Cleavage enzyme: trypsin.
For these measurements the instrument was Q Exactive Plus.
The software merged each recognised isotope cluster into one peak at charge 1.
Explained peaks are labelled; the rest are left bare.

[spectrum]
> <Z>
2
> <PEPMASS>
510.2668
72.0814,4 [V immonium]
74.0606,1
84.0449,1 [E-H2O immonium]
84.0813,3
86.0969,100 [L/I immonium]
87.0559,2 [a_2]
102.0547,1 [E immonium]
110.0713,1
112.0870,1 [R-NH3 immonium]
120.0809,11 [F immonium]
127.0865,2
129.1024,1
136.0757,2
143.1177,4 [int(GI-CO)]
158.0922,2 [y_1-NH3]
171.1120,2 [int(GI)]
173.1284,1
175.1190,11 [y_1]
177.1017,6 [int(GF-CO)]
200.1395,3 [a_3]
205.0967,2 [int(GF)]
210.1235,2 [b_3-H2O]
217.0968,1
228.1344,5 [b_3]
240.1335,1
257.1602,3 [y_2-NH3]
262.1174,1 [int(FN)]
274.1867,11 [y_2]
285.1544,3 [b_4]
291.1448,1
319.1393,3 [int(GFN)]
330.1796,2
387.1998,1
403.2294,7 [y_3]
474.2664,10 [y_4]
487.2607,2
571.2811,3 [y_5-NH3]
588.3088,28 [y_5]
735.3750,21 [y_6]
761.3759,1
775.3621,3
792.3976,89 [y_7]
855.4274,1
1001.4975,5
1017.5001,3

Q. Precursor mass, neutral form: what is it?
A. Evaluating 2 × (m/z − 1.00728) gives 1018.519 Da.

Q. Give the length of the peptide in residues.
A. 10 residues in total.

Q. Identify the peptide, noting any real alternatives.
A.
#1 GGIGFNAEVR | very high, 99%

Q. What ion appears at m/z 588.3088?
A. m/z 588.3088 is y_5: the last 5 residues (NAEVR), charge 1+.

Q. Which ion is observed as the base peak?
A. You are looking at L/I immonium at m/z 86.0969, which corresponds to the immonium ion of leucine or isoleucine.